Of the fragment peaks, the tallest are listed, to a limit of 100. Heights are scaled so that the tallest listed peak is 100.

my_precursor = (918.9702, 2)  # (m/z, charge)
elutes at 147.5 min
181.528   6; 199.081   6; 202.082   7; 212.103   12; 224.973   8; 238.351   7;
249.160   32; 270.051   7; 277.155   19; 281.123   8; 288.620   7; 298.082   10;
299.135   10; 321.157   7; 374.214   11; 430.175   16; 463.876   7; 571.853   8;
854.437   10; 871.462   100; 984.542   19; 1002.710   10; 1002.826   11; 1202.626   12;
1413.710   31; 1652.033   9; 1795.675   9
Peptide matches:
* YIFPNSMLPSPSQISR: probable
Elemental formula: C83H129N21O24S; Monoisotopic mass: 1835.9240 Da; Error: +1.0 ppm; Intensity explained: 69%; Bonds covered: 5 of 15; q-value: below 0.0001; From protein: Cyclopropane-fatty-acyl-phospholipid synthase (cfa1, Q4W549); Residues: 273-288; Species: Chlorobaculum tepidum
Assignments: 871.462 = y8 | 984.542 = y9 | 1202.626 = y11 | 1413.710 = y13 | 277.155 = b2 | 854.437 = y8-17 | 249.160 = a2 | 202.082 = internal NS | 212.103 = internal PN | 281.123 = internal PNS-18 | 299.135 = internal PNS | 430.175 = internal PNSM

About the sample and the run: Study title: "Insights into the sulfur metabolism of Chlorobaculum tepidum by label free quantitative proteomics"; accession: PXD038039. Material from Chlorobaculum tepidum TLS was analysed. Conditions of this sample: material: whole cell lysate; time: 40 hours post incubation. The protease used was trypsin. Fragmentation mode: HCD.